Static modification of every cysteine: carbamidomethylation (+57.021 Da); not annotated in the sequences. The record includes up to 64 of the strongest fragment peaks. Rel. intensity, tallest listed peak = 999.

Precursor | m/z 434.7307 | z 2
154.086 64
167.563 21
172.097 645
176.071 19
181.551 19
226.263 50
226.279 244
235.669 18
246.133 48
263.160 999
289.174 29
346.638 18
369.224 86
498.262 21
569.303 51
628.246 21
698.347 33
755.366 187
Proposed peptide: IGEAEPPR
Posterior probability: 90%
Next best: nothing close
Modified residues: none
Chemical formula: C37H61N11O13
Explained intensity: 15%
Observed mass: 867.447 Da
Interpreted peaks: y3 (369.224); y4 (498.262); y5 (569.303); y6 (698.347); y7 (755.366)

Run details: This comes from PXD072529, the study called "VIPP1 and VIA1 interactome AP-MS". Species in the dataset: Synechocystis sp. PCC 6803 and Chlamydomonas reinhardtii. Sample details: extract: co-immunoprecipitation eluate, in-gel trypsin digest. The proteins were cleaved with trypsin. Acquired with HCD fragmentation.